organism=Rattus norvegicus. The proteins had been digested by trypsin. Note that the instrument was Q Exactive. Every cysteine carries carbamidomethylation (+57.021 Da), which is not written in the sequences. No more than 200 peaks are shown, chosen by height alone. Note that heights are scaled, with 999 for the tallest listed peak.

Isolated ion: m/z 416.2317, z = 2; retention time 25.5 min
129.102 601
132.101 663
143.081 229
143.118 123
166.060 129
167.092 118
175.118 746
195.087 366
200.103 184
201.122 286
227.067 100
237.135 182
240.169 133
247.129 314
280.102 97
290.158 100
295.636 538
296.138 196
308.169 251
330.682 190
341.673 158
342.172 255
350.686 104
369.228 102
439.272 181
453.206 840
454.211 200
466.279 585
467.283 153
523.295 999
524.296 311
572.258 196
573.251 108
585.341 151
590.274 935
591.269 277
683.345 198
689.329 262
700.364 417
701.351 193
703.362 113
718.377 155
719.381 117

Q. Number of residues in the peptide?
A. Number of residues: 7.

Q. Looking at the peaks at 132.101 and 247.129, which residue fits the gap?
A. The difference is 115.028, which corresponds to aspartate (D), residue mass 115.027.

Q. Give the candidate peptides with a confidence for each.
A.
- KKAQEDL: 0.95

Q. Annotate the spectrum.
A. y1 132.101, b2-NH3 240.169, y2 247.129, b6-NH3^2 342.172, b6^2 350.686, b4-NH3 439.272, b5 585.341, b6-NH3 683.345, b6 700.364, y6 703.362

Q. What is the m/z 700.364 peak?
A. Peak m/z 700.364 -> b6: the first 6 residues (KKAQED), charge 1+.

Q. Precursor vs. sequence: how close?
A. Calculated m/z: 416.2322; error: -1.1 ppm.

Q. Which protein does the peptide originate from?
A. Protein disulfide-isomerase A3 (Pdia3, P11598), residues 499 to 505.

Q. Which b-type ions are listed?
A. b5 and b6.